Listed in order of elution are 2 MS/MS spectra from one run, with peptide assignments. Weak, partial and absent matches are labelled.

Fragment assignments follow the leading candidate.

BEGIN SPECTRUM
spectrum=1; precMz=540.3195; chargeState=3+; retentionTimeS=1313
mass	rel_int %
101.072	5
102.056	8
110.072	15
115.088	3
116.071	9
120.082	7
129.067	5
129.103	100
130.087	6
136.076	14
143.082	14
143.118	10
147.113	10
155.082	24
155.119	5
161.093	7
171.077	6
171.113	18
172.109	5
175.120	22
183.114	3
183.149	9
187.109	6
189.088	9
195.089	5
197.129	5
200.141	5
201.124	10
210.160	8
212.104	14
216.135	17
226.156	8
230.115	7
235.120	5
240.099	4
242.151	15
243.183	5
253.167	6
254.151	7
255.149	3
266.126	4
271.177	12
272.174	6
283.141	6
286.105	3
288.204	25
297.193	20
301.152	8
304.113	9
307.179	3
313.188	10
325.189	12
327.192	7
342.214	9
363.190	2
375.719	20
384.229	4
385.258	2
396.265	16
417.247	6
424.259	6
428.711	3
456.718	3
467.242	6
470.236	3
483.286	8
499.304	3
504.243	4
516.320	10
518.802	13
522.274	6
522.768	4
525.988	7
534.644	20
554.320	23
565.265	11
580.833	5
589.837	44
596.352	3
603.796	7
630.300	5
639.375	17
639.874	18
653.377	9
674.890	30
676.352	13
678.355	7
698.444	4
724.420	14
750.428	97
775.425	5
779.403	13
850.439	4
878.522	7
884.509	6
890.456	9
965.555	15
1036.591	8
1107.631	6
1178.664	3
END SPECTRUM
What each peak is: 175.120 [y1 +R]; 288.204 [y2 +I]; 417.247 [y3 +E]; 516.320 [y4 +V]; 653.377 [y5 +H]; 327.192 [y5²⁺]; 750.428 [y6 +P]; 375.719 [y6²⁺]; 878.522 [y7 +K]; 965.555 [y8 +S]; 483.286 [y8²⁺]; 1036.591 [y9 +A]; 518.802 [y9²⁺]; 1107.631 [y10 +A]; 554.320 [y10²⁺]; 1178.664 [y11 +A]; 589.837 [y11²⁺]; 639.375 [y12²⁺ +V]; 674.890 [y13²⁺ +A]; 724.420 [y14²⁺ +V]; 172.109 [b1 +[Carbamyl]-K]; 271.177 [b2 +V]; 342.214 [b3 +A]; 580.833 [y11-H2O²⁺]; 253.167 [b2-H2O]; 254.151 [b2-NH3]; 325.189 [b3-NH3]; 424.259 [b4-NH3]; 243.183 [a2]; 534.644 [precursor-NH3³⁺]; 115.088 [AA-CO internal]; 143.082 [AA internal]; 143.118 [VA-CO internal]; 171.113 [VA internal]; 212.104 [AAS-H2O internal]; 216.135 [SK internal]; 226.156 [KP internal]; 230.115 [AAS internal]; 235.120 [PH internal]; 242.151 [AVA internal]; 301.152 [AAAS internal]; 313.188 [SKP internal]; 102.056 [imm E]; 110.072 [imm H]; 639.874 [y12²⁺ isotope]
Ranked matches:
- [Carbamyl]-KVAVAAASKPHVEIR - fairly high, 90%
PTMs: carbamylation on the N-terminus
Order not fixed by the main ion series: none

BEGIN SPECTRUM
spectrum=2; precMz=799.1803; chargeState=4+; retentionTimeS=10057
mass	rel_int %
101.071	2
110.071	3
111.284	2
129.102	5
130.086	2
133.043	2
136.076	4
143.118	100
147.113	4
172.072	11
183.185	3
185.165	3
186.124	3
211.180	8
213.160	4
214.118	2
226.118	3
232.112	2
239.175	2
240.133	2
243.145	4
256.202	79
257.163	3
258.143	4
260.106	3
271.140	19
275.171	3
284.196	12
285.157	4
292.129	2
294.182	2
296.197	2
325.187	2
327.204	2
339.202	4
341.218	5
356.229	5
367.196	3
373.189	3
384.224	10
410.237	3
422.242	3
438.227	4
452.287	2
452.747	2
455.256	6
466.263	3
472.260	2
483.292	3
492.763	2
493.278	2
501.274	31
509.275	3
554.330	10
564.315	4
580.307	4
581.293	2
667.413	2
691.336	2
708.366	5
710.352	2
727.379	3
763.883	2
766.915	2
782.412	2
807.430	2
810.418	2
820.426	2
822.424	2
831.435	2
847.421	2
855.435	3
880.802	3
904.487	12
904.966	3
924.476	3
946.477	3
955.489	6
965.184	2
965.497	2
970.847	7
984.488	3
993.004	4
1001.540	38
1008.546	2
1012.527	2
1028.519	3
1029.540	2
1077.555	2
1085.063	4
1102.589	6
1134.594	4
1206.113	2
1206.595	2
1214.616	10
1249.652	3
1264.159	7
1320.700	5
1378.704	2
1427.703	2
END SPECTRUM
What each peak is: 147.113 [y1 +K]; 275.171 [y2 +Q]; 509.275 [y4 +AY]; 580.307 [y5 +A]; 708.366 [y6 +Q]; 807.430 [y7 +V]; 904.487 [y8 +P]; 452.747 [y8²⁺]; 1001.540 [y9 +P]; 501.274 [y9²⁺]; 1102.589 [y10 +T]; 1249.652 [y11 +F]; 1378.704 [y12 +E]; 782.412 [y14²⁺ +GK]; 924.476 [y16²⁺ +HF]; 993.004 [y17²⁺ +H]; 1028.519 [y18²⁺ +A]; 1085.063 [y19²⁺ +L]; 1134.594 [y20²⁺ +V]; 1214.616 [y21²⁺ +C[Carbamidomethyl]]; 1264.159 [y22²⁺ +V]; 1320.700 [y23²⁺ +L]; 880.802 [y23³⁺]; 970.847 [y26³⁺ +GNV]; 1008.546 [y27³⁺ +L]; 284.196 [b2 +[Carbamidomethyl]-LL]; 341.218 [b3 +G]; 455.256 [b4 +N]; 554.330 [b5 +V]; 667.413 [b6 +L]; 129.102 [y1-H2O]; 130.086 [y1-NH3]; 257.163 [y2-H2O]; 258.143 [y2-NH3]; 691.336 [y6-NH3]; 492.763 [y9-NH3²⁺]; 847.421 [y15-NH3²⁺]; 984.488 [y17-NH3²⁺]; 1206.113 [y21-NH3²⁺]; 143.118 [a1]; 256.202 [a2]; 172.072 [GN internal]; 185.165 [VL-CO internal]; 186.124 [GK internal]; 213.160 [VL internal]; 214.118 [NV internal]; 232.112 [VC[Carbamidomethyl]-CO internal]; 260.106 [VC[Carbamidomethyl] internal]; 271.140 [GNV internal]; 285.157 [LGN internal]; 292.129 [YQ internal]; 294.182 [PPV internal]; 325.187 [PVQ internal]; 327.204 [NVL internal]; 373.189 [LVC[Carbamidomethyl] internal]; 384.224 [LGNV internal]; 422.242 [PPVQ internal]; 472.260 [VLVC[Carbamidomethyl] internal]; 493.278 [PPVQA internal]; 564.315 [PPVQAA internal]; 101.071 [imm Q]; 110.071 [imm H]; 133.043 [imm C(cam)]; 136.076 [imm Y]
Ranked matches:
- [Carbamidomethyl]-LLGNVLVC[Carbamidomethyl]VLAHHFGKEFTPPVQAAYQK - medium, 70%

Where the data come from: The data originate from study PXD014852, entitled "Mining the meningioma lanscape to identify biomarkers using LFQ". The specimen is from Homo sapiens. enzyme=trypsin. MS2 spectra: HCD, acquired on Q Exactive.